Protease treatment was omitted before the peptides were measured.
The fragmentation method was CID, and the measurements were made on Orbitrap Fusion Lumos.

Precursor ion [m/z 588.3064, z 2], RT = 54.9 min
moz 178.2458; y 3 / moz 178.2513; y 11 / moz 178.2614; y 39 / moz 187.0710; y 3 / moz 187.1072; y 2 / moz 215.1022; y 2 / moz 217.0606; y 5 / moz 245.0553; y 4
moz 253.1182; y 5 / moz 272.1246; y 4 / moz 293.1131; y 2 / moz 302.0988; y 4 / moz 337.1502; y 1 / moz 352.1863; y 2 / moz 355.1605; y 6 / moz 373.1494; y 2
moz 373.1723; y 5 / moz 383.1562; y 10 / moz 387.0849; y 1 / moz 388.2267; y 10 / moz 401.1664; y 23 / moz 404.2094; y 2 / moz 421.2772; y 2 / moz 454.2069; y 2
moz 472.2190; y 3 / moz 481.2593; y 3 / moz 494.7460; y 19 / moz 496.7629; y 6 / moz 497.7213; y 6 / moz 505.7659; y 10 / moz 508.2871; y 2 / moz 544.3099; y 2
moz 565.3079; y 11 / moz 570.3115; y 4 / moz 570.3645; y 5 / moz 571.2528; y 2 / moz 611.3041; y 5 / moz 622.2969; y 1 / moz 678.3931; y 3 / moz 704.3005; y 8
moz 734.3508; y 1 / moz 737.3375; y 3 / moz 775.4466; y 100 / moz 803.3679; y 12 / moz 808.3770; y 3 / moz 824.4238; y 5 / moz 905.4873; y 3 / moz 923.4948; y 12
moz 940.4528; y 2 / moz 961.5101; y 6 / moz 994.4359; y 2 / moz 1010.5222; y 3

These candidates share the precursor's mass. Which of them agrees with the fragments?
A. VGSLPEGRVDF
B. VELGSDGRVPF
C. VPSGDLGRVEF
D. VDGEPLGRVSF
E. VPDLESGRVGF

D. Compare the matched b and y ions: 2 for A, 2 for B, 2 for C, 17 for D and 2 for E.

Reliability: very strong, 99%
Peak labels: 253.1182 = y2, 352.1863 = y3, 508.2871 = y4, 565.3079 = y5, 678.3931 = y6, 775.4466 = y7, 388.2267 = y7^2, 961.5101 = y9, 481.2593 = y9^2, 215.1022 = b2, 272.1246 = b3, 401.1664 = b4, 611.3041 = b6, 824.4238 = b8, 923.4948 = b9, 1010.5222 = b10, 505.7659 = b10^2, 383.1562 = b4-18, 905.4873 = b9-18, 496.7629 = b10-18^2, 187.1072 = a2, 373.1723 = a4, 187.0710 = internal GE, 302.0988 = internal DGE